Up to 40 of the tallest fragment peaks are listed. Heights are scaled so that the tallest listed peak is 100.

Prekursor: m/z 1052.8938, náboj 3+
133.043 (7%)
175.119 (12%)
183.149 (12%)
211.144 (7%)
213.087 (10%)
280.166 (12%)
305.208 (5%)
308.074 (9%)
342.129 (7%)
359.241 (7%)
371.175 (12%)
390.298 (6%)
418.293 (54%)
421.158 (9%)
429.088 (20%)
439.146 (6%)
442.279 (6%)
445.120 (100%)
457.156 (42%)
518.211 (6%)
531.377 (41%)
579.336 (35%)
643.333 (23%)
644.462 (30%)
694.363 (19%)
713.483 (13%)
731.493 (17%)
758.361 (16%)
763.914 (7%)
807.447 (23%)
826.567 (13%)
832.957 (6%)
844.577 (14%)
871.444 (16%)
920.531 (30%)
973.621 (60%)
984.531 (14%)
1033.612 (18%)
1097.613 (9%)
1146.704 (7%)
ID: [+304.2054]-LILSLEPDEDPLC[+57.0215]M[+15.9949]LLLIDHM[+15.9949]ALR, probability 0.99
Modified residues: an iTRAQ 8-plex tag on the N-terminus, carbamidomethylation on C13, oxidation on M14 and oxidation on M21 | Precursor mass error: +0.3 ppm | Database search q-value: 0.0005 | Residues the ladder does not order: P7-L15, H20-M21, A22-L23
Explained peaks:
mz,ion
133.043,C(cam) immonium
175.119,y(1)
183.149,int. PL-CO
211.144,int. PL
213.087,int. PD
305.208,intact tag
308.074,int. C[+57.0215]M[+15.9949]
342.129,int. EPD
359.241,y(3)
371.175,y(6)-NH3^2
390.298,a(1)
418.293,b(1)
421.158,int. LC[+57.0215]M[+15.9949]
442.279,y(4)-CH4SO
457.156,int. PDED
518.211,int. PLC[+57.0215]M[+15.9949]
531.377,b(2)
579.336,y(5)-CH4SO
643.333,y(5)
644.462,b(3)
694.363,y(6)-CH4SO
713.483,b(4)-H2O
731.493,b(4)
758.361,y(6)
807.447,y(7)-CH4SO
826.567,b(5)-H2O
844.577,b(5)
871.444,y(7)
920.531,y(8)-CH4SO
973.621,b(6)
984.531,y(8)
1033.612,y(9)-CH4SO
1097.613,y(9)
1146.704,y(10)-CH4SO

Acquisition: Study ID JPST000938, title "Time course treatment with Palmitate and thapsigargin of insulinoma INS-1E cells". Sample: Rattus rattus. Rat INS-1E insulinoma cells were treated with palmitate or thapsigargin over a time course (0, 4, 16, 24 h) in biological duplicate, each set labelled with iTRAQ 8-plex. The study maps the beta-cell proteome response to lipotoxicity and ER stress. Recorded for this sample: material: INS-1E insulinoma cells; strain: INS-1E. The protease here was trypsin. Fragmentation: HCD; instrument: LTQ Orbitrap Velos.